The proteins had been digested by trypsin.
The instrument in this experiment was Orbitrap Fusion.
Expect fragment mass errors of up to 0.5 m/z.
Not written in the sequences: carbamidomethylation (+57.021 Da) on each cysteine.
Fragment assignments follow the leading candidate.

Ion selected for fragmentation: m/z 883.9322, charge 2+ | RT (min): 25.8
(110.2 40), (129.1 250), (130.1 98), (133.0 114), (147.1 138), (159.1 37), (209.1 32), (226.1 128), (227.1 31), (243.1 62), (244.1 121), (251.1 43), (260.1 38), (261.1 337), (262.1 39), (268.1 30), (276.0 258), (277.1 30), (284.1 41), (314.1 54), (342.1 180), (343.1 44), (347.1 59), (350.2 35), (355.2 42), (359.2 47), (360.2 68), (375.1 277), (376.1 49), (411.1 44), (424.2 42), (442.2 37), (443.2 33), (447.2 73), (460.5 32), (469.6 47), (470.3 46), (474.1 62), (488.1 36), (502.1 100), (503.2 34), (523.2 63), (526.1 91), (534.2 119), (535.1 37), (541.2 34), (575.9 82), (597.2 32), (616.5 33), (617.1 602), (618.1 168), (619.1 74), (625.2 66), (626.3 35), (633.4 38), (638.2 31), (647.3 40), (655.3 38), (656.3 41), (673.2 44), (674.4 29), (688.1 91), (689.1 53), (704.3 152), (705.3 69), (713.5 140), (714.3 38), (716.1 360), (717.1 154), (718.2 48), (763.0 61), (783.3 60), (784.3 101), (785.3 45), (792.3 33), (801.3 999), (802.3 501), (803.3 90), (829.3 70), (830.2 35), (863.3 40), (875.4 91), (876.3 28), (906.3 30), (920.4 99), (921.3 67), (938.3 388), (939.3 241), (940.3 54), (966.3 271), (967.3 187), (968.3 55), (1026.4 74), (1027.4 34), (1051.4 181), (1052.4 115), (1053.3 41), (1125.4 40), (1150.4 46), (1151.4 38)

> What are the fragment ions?
mz,ion
801.3,y8
617.1,b5
802.3,y8+i
938.3,y9
716.1,b6
261.1,y2
966.3,b8
129.1,y1-H2O
939.3,y9+i
967.3,b8+i
1051.4,y10
342.1,b3 or y3-H2O
618.1,b5+i
717.1,b6+i
704.3,y7
713.5,y13^2
147.1,y1
226.1,b2-NH3
244.1,y2-NH3
534.2,y5
1052.4,y10+i
784.3,y8-NH3
502.1,b4
920.4,y9-H2O
688.1,a6
526.1,y10^2
575.9,y11^2
447.2,y4
829.3,b7
705.3,y7+i
360.2,y3
474.1,a4
783.3,y8-H2O
314.1,a3
785.3,y8-NH3+i
647.3,y6
535.1,y5+i
830.2,b7+i
503.2,b4+i

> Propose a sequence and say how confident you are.
- [-17.0265]-QMVCDVLHPGLSSVNK (almost certain)

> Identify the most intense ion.
The m/z 801.3 peak is y8, meaning the last 8 residues (PGLSSVNK), charge 1+.